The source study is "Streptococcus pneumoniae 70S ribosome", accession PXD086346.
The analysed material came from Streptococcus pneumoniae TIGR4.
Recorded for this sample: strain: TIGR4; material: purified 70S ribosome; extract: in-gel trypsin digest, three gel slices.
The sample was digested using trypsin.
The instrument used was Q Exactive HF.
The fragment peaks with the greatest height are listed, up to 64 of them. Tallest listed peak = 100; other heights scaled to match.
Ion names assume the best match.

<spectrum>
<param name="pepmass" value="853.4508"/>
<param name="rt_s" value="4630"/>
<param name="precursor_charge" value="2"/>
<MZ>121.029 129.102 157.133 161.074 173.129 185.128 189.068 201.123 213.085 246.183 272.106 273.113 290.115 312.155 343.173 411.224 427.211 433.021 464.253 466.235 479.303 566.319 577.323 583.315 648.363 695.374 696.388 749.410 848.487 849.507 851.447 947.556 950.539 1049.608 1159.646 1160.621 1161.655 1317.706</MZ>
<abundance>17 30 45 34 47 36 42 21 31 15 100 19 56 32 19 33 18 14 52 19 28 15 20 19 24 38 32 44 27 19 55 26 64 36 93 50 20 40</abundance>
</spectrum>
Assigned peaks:
129.10 y1-H2O
157.13 int(AI-CO)
161.07 a2
173.13 int(TV-CO)
185.13 int(AI)
189.07 b2
201.12 int(TV)
213.09 int(PD)
246.18 y2
272.11 b3-H2O
290.12 b3
312.16 int(PDV)
411.22 int(PDVV)
464.25 y4
648.36 y6
749.41 y7
848.49 y8
947.56 y9
1159.65 y11
1317.71 y13
Candidates, best first:
  GMTVGTPDVVTAISMVK (very high, 99%)
Modified residues: none
Matched intensity: 62%
Protein's organism: Streptococcus pneumoniae
Order not fixed by the main ion series: G1-M2, G5-T6, P7-D8, A12-I13, S14-M15, V16-K17